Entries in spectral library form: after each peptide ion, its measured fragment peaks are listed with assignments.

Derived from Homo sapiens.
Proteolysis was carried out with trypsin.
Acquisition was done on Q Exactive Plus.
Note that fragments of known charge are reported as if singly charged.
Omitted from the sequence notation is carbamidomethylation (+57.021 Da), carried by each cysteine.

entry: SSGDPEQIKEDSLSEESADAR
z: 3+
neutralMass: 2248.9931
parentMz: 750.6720
mz_values: [136.0757,147.0763,158.6692,175.0712,175.1193,181.0974,246.1554,275.1026,292.1290,347.1200,363.1659,419.1949,434.2404,451.1647,462.2335,519.2545,536.2900,609.8041,619.3259,634.6517,637.8161,648.2924,690.3656,735.3818,739.4099,777.3318,791.4129,814.3572,837.3876,864.3680,890.4792,953.4382,961.5209,979.4554,1235.6168,1252.6396,1273.5541,1392.8000,1903.8885,2075.9070]
intensity_values: [35,3,4,7,2,18,7,9,55,8,23,3,3,2,5,6,3,2,2,2,3,5,5,2,2,4,32,2,2,15,17,3,100,5,12,46,2,8,29,7]
label: [null,"a2",null,"b2","y1","y3++","y2",null,null,"b4",null,null,null,null,null,"y5",null,null,null,null,null,"y6",null,null,null,"y7",null,"b8",null,"y8",null,null,null,null,null,null,"b12",null,"y17","b20"]
Confidence: 99%

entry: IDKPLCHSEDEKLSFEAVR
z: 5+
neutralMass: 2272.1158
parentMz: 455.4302
mz_values: [102.0552,110.0714,120.0807,129.1021,136.0753,143.1175,175.1185,197.1280,201.1223,209.0918,226.1181,244.1291,250.1183,274.1869,345.2237,375.1962,393.2260,399.8712,474.2668,488.2814,553.6009,597.3136,621.3340,632.3506,708.3625,709.3544,865.3997,909.4041,1197.5970,1366.7299,1409.6781,1559.8571,1577.8611,1659.7769,1771.8625,1898.8948,1916.9130,2044.9968,2142.0249,2160.0317]
intensity_values: [22,12,30,58,10,9,28,14,7,6,24,7,25,22,60,16,8,13,20,19,8,13,9,56,14,7,19,32,7,36,6,16,10,6,37,39,100,11,36,67]
label: ["imm E","imm H","imm F",null,null,null,"y1",null,"a2",null,null,"int(DK)",null,"y2","y3",null,null,null,"y4",null,null,"y10++","y5",null,"y6",null,null,null,null,null,"y12",null,null,null,null,"y16-H2O","y16","y17","y18-H2O","y18"]
Confidence: 99%

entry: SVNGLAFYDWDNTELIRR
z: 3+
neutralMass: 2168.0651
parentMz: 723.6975
mz_values: [120.0811,129.1027,136.0759,147.1129,157.1340,159.1131,175.1194,185.1292,187.1080,199.1803,223.1082,227.1756,229.1004,251.1030,285.1558,373.2084,451.2655,520.2760,741.8564,778.3698,821.3862,874.5062,875.4949,906.4628,1102.6091,1202.6260,1260.6902,1261.6759,1317.6472,1331.7094,1426.7750,1480.7217,1627.7863,1698.8257,1770.8447,1868.9281,1917.9031,1965.9460,1982.9730,2054.9971]
intensity_values: [18,9,11,7,12,41,7,7,13,6,29,4,5,12,7,16,7,12,5,11,5,8,5,10,5,20,6,7,7,11,7,16,53,100,11,39,17,21,96,7]
label: ["imm F",null,"imm Y",null,"int(LA-CO)","a2","y1","int(LA)","b2","int(LI-CO)",null,"int(LI)",null,null,"int(NGL)",null,"y7++",null,null,null,null,null,null,"y14++",null,"y9",null,null,"y10",null,null,"y11","y12","y13",null,"y15",null,"y16-NH3","y16",null]
Confidence: 99%

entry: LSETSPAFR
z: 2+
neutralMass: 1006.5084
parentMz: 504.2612
mz_values: [102.0553,120.0811,129.1024,167.0552,173.1286,175.1190,183.1128,201.1234,242.1862,245.6426,290.1457,299.0617,300.0616,304.1656,312.1549,375.2355,387.0994,389.0950,389.2549,409.2304,415.0938,416.0362,417.0897,490.2747,547.2850,577.3090,591.3099,619.3677,678.3578,766.4359,789.3853,793.4664,797.4025,807.3997,876.4186,894.4290,894.5313,945.3456,962.3690,1007.6192]
intensity_values: [6,6,80,5,14,20,6,14,23,5,27,9,11,16,8,15,36,36,24,8,37,6,44,30,18,20,100,79,30,83,7,6,6,32,10,33,7,7,36,8]
label: ["imm E","imm F",null,null,"a2","y1","b2-H2O","b2",null,"y4++",null,null,null,null,"b3-H2O",null,null,null,null,null,null,null,null,"y4",null,"y5",null,null,"y6",null,"y7-H2O",null,null,"y7","y8-H2O","y8",null,null,null,null]
Confidence: 99%

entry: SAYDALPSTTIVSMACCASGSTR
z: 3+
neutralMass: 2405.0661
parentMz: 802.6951
mz_values: [104.0528,120.0807,129.1025,131.0814,136.0756,159.0758,175.1197,185.1653,350.1357,387.1870,409.7678,419.1563,420.2187,440.2118,490.1940,495.7332,500.2697,507.2521,508.2036,542.2081,578.2880,599.3398,603.2745,621.2857,738.3192,875.3968,898.3528,899.3430,930.4224,931.4117,969.3796,1044.4967,1054.5911,1055.5865,1100.4159,1101.4358,1187.4554,1286.5283,1287.5056,1785.7922]
intensity_values: [15,25,13,16,64,10,10,10,8,9,9,9,38,10,23,8,9,28,31,38,29,10,9,33,58,9,66,12,8,27,96,11,10,11,32,9,100,51,27,88]
label: ["imm M",null,null,"a2","imm Y","b2","y1",null,"int(AYD)","int(PSTT)",null,"b4-H2O","y4",null,"b5-H2O",null,"int(PSTTI)","y5","b5","y10-NH3++","y6","int(PSTTIV)","b6-H2O","b6","y7",null,"y8",null,null,null,"y9",null,null,null,"y10",null,"y11","y12",null,"y17"]
Confidence: 99%